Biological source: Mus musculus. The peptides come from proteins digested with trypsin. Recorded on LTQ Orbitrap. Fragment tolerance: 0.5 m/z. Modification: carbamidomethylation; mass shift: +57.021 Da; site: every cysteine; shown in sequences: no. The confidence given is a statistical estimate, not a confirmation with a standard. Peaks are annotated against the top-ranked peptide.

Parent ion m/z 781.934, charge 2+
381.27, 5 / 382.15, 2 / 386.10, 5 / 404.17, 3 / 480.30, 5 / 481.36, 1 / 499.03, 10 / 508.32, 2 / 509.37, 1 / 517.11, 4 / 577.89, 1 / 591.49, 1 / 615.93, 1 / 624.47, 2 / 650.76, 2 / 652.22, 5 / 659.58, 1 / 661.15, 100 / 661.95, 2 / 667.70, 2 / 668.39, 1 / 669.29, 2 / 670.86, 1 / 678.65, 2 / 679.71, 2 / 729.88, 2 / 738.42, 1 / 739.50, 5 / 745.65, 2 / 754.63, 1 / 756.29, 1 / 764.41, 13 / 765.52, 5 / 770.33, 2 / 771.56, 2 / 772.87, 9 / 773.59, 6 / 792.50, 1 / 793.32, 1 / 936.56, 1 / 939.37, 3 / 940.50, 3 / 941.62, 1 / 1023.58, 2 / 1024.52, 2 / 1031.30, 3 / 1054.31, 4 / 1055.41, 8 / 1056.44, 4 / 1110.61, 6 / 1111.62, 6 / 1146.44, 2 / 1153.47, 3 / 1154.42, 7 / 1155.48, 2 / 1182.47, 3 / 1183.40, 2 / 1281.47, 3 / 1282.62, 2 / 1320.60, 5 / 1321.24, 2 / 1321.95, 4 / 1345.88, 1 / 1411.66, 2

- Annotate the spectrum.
  381.27 is y3 | 480.30 is y4 | 1023.58 is y9 | 1110.61 is y10 | 1320.60 is y12 | 661.15 is y12++ | 1182.47 is b11 | 772.87 is parent-H2O++ | 382.15 is y3 isotope | 481.36 is y4 isotope | 1024.52 is y9 isotope | 1183.40 is b11 isotope

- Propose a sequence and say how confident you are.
  LEPISSDDLLVVEK[Label:13C(6)]
Estimated probability: 99%

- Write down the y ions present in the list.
  y3, y4, y9, y10 and y12.